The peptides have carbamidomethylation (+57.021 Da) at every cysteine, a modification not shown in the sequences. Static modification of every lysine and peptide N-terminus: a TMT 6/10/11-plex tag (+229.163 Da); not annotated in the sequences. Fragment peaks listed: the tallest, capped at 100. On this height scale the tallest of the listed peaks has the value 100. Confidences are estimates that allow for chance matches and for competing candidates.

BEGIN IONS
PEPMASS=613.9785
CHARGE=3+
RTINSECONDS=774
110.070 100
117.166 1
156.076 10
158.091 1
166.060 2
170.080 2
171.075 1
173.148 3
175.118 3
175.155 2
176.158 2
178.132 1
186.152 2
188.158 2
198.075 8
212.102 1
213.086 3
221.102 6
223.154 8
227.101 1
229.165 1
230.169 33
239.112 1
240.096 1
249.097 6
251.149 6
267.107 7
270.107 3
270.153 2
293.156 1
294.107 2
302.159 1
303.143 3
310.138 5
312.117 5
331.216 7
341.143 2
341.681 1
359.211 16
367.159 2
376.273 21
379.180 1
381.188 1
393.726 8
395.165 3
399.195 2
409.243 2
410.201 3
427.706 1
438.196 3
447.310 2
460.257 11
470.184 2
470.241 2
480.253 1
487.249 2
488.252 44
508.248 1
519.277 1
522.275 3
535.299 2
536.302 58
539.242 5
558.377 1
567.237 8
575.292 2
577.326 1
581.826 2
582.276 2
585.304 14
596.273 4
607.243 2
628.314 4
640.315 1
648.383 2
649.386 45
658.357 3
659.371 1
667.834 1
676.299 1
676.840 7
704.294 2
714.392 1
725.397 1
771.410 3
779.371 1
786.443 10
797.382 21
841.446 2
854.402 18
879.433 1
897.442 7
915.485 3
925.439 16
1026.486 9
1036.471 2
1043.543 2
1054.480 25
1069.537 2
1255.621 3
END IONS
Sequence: EEPPDGAEHLCK
Certainty: almost certain, 99%
Modified residues: only the fixed ones
Elemental formula: C73[13C]8H128N18[15N]2O26S
Theoretical neutral mass: 1838.9238 Da
Mass error: -5.5 ppm
Intensity explained: 83%
Backbone bonds with an ion: 10 of 11
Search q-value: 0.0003
Neutral mass: 1838.914 Da
Peak assignments: y1 (376.273); y2 (536.302); y3 (649.386); y4 (786.443); y4^2+ (393.726); y5 (915.485); y7 (1043.543); y7^2+ (522.275); y9 (1255.621); y9^2+ (628.314); y10^2+ (676.840); b1 (359.211); b2 (488.252); b3 (585.304); b5 (797.382); b6 (854.402); b7 (925.439); b8 (1054.480); b9^2+ (596.273); y2-NH3 (519.277); y10-H2O^2+ (667.834); b2-H2O (470.241); b5-H2O (779.371); b8-H2O (1036.471); a1 (331.216); a2 (460.257); a7 (897.442); a8 (1026.486); internal PD (213.086); internal HL-CO (223.154); internal EP (227.101); internal EH-CO (239.112); internal EH-H2O (249.097); internal HL (251.149); internal EH (267.107); internal PDG (270.107); internal PPD (310.138); internal PDGA (341.143); internal PPDG (367.159); internal GAEH (395.165); internal PPDGA (438.196); internal PDGAE (470.184); internal PPDGAE (567.237); internal PDGAEH (607.243); imm(H) (110.070); cleaved tag (230.169)

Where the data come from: The digestion used trypsin. Peptide fragmentation: HCD.